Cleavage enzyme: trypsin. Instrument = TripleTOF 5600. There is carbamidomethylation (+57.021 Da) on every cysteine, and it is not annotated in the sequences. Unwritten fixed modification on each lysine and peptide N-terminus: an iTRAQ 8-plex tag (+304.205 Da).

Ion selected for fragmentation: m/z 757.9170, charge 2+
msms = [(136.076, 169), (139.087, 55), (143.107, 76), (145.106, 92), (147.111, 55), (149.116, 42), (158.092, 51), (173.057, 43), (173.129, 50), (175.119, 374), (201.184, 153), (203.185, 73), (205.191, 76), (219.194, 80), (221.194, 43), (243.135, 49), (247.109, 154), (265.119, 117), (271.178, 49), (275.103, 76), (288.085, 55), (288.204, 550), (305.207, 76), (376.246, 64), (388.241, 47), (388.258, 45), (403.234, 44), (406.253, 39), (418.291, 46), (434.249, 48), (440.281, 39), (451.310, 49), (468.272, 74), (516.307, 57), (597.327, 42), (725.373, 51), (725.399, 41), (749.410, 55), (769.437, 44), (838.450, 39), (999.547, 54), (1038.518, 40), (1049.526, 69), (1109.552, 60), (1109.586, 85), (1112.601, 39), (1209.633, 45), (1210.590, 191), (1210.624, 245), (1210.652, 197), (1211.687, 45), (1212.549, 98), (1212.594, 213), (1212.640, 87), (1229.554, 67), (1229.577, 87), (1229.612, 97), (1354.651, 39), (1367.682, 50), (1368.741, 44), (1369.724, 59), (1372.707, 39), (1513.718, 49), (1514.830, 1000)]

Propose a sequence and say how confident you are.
{"TSYLTELIDR": "high", "TSYLTELDIR": "very low"}

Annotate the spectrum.
136.076 = imm(Y), 158.092 = y1-NH3, 175.119 = y1, 403.234 = y3, 406.253 = b1, 516.307 = y4, 749.410 = precursor-NH3 2+, 769.437 = b4, 999.547 = b6, 1109.586 = y9, 1112.601 = b7, 1514.830 = precursor

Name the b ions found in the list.
b1, b4, b6 and b7.

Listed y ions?
y1, y3, y4 and y9.

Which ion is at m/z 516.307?
Assignment for m/z 516.307: y4, i.e. the last 4 residues (LIDR), charge 1+.

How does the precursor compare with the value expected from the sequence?
Computed m/z 757.9220, giving -6.6 ppm error.